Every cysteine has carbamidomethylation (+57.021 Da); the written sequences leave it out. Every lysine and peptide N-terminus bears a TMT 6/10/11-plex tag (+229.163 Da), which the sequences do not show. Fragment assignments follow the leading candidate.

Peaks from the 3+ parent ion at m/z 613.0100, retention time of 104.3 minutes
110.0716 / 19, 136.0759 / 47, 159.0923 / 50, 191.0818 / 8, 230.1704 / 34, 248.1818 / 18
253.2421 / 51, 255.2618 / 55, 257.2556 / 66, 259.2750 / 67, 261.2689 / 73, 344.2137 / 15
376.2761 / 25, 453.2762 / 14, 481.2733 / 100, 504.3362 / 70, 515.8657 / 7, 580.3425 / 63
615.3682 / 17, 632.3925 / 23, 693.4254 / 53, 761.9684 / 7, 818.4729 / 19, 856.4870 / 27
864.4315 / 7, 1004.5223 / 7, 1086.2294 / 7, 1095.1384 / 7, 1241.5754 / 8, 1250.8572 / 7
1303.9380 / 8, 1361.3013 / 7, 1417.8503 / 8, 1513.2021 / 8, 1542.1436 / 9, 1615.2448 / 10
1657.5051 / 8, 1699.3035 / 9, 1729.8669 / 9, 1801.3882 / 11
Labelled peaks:
| m/z | ion |
|---|---|
| 376.2761 | y1 +K |
| 504.3362 | y3 +GA |
| 632.3925 | y4 +Q |
| 818.4729 | y5 +W |
| 344.2137 | b1 +N |
| 481.2733 | b2 +H |
| 580.3425 | b3 +V |
| 693.4254 | b4 +I |
| 856.4870 | b5 +Y |
| 615.3682 | y4-NH3 |
| 453.2762 | a2 |
| 110.0716 | Imm-H |
| 136.0759 | Imm-Y |
| 159.0923 | Imm-W |
| 230.1704 | cleaved tag |
Call: NHVIYYWQGAK (99%)
Modified residues: only the fixed ones; Molecular formula: C82[13C]8H131N19[15N]2O20; Monoisotopic mass: 1836.0088 Da; Error: -0.4 ppm; Bond coverage: 9 of 10; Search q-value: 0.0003; Residues the ladder does not order: G9-A10

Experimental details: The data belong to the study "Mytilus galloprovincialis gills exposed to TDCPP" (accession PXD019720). The sample material stems from Mytilus galloprovincialis. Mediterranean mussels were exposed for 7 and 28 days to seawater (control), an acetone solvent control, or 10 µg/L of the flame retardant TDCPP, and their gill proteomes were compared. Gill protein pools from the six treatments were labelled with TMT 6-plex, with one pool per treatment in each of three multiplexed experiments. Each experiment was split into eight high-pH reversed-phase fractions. Experimental condition: run type: fraction series; material: gills; mixed conditions: control, solvent control (acetone) and TDCPP 10 µg/L at 7 and 28 days; extract: high pH reversed-phase peptide fraction; fraction: fraction 8. The enzyme used for digestion was trypsin. The experiment used LTQ Orbitrap Elite as its mass spectrometer.